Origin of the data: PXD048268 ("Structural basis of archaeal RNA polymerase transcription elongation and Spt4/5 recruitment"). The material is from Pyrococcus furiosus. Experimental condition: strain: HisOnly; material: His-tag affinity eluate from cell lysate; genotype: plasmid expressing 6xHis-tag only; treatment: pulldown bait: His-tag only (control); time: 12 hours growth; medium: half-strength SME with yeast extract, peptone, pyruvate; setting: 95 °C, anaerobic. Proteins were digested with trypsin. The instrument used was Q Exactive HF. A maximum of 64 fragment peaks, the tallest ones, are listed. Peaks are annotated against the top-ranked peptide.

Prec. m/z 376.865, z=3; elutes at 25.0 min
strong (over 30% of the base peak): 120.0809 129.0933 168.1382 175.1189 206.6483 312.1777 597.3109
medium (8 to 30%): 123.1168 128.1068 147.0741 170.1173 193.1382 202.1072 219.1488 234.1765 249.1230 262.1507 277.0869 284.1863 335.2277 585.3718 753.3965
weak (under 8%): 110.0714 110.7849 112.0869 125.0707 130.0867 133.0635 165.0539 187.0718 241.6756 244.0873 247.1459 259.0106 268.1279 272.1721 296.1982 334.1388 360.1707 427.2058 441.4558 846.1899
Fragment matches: [(175.12, "y1 +R"), (312.18, "y2 +H"), (427.21, "y3 +D"), (597.31, "y5 +GL"), (753.40, "y7 +GV"), (247.15, "b2 +VF"), (219.15, "a2"), (187.07, "internal-EG"), (334.14, "internal-FEG"), (110.07, "immonium H"), (112.09, "immonium R-NH3"), (120.08, "immonium F")]
Leading candidate: VFEGVGLDHR (very high, 99%)
PTMs: none
Formula: C50H77N15O15
Bonds covered: 6 of 9
Precursor neutral mass: 1127.573 Da
Residues the ladder does not order: V1-F2, G4-V5, G6-L7